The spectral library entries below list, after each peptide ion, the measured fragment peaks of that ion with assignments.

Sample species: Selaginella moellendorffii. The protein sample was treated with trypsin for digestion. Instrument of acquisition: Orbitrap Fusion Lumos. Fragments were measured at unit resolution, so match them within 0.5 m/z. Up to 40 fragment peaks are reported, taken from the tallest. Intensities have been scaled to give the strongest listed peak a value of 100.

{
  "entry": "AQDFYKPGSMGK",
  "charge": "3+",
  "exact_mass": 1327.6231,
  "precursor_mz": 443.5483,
  "mz": [183.18, 186.27, 200.17, 214.15, 215.16, 243.24, 288.76, 315.16, 321.93, 335.39, 343.85, 420.08, 422.72, 425.53, 426.46, 432.29, 434.16, 434.98, 437.79, 508.08, 509.01, 534.18, 540.33, 556.61, 557.79, 565.61, 566.42, 573.56, 576.43, 577.49, 585.56, 621.16, 621.95, 629.60, 642.53, 643.52, 644.54, 671.64, 672.59, 673.56],
  "intensity": [2, 2, 4, 2, 2, 2, 2, 2, 4, 4, 3, 4, 3, 2, 2, 13, 14, 11, 3, 13, 2, 2, 2, 3, 3, 100, 14, 2, 5, 2, 2, 17, 3, 4, 4, 3, 7, 5, 14, 6],
  "ann": ["b2-NH3", "", "b2", "", "", "", "y6²⁺", "b3", "", "y3", "", "", "", "", "", "", "y8²⁺ or a4", "", "", "y9²⁺", "", "", "", "", "", "y10²⁺", "", "", "y6", "y6 isotope", "", "", "", "y11²⁺", "", "", "", "", "", ""]
}
Confidence: almost certain, 99%

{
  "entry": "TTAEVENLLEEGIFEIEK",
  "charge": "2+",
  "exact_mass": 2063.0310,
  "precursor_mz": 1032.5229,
  "mz": [628.55, 665.54, 743.62, 835.65, 836.73, 841.62, 856.78, 858.66, 954.67, 955.80, 960.98, 964.75, 965.69, 971.68, 1014.87, 1093.80, 1094.95, 1095.87, 1100.91, 1118.95, 1119.95, 1206.84, 1207.90, 1211.83, 1229.87, 1231.97, 1286.88, 1319.97, 1320.91, 1321.92, 1322.99, 1360.07, 1361.14, 1399.92, 1434.06, 1435.05, 1546.87, 1563.08, 1563.96, 1676.06],
  "intensity": [25, 46, 30, 78, 21, 20, 20, 26, 26, 38, 21, 57, 23, 28, 82, 100, 51, 46, 18, 44, 19, 99, 40, 19, 31, 28, 19, 24, 22, 37, 19, 55, 22, 21, 45, 18, 19, 38, 18, 20],
  "ann": ["", "y5", "", "y7", "y7 isotope", "b8-NH3", "", "b8", "b9-NH3", "", "", "y8", "y8 isotope", "b9", "", "y9", "y9 isotope", "", "b10", "", "", "y10", "y10 isotope", "b11-H2O", "b11", "", "b12", "y11", "y11 isotope", "", "", "", "", "b13", "y12", "y12 isotope", "b14", "y13", "y13 isotope", "b15"]
}
Confidence: almost certain, 99%

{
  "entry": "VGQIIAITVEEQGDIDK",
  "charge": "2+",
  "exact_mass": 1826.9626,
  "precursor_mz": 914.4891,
  "mz": [547.41, 582.35, 675.51, 695.60, 740.85, 764.73, 778.73, 796.64, 804.59, 871.49, 877.77, 878.80, 883.66, 887.69, 893.78, 895.71, 896.78, 897.66, 899.98, 902.28, 905.73, 933.58, 934.64, 1006.82, 1024.85, 1032.70, 1033.73, 1133.73, 1134.72, 1145.55, 1162.98, 1246.86, 1247.95, 1281.83, 1317.92, 1318.91, 1339.02, 1431.00, 1431.99, 1567.16],
  "intensity": [11, 25, 13, 22, 10, 10, 16, 13, 26, 11, 32, 14, 11, 11, 12, 23, 24, 11, 14, 15, 9, 58, 19, 11, 20, 42, 16, 100, 34, 11, 14, 54, 16, 16, 75, 27, 10, 30, 14, 13],
  "ann": ["y5", "", "y6", "b7", "", "", "b8-H2O", "b8", "y7", "", "b9-H2O", "b9-H2O isotope", "", "", "", "b9", "", "", "", "", "precursor-H2O²⁺", "y8", "y8 isotope", "b10-H2O", "b10", "y9", "y9 isotope", "y10", "y10 isotope", "", "", "y11", "y11 isotope", "b12", "y12", "y12 isotope", "b13", "y13", "y13 isotope", "b15"]
}
Confidence: almost certain, 99%

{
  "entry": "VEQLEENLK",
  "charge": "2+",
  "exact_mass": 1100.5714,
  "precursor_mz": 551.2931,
  "mz": [229.12, 357.27, 374.38, 428.53, 437.38, 465.50, 466.67, 470.34, 485.63, 494.61, 495.45, 502.04, 503.42, 527.37, 532.59, 533.60, 542.17, 542.97, 599.48, 619.46, 620.48, 632.43, 633.39, 711.59, 728.57, 732.58, 745.55, 746.66, 819.66, 820.60, 833.65, 856.69, 873.66, 874.62, 890.66, 891.73, 932.73, 955.67, 956.76, 987.77],
  "intensity": [10, 14, 7, 27, 35, 19, 20, 12, 12, 100, 17, 14, 18, 28, 12, 18, 34, 33, 11, 18, 9, 34, 12, 6, 6, 8, 38, 21, 17, 10, 14, 7, 73, 34, 22, 15, 8, 6, 6, 7],
  "ann": ["b2", "b3", "y3", "y7-H2O²⁺", "y7²⁺", "", "", "b4", "", "", "", "y8²⁺", "y4", "", "", "", "precursor-H2O²⁺", "", "b5", "", "", "y5", "y5 isotope", "b6-NH3", "", "", "y6", "y6 isotope", "", "", "", "y7-NH3", "y7", "y7 isotope", "", "", "", "b8", "", ""]
}
Confidence: almost certain, 99%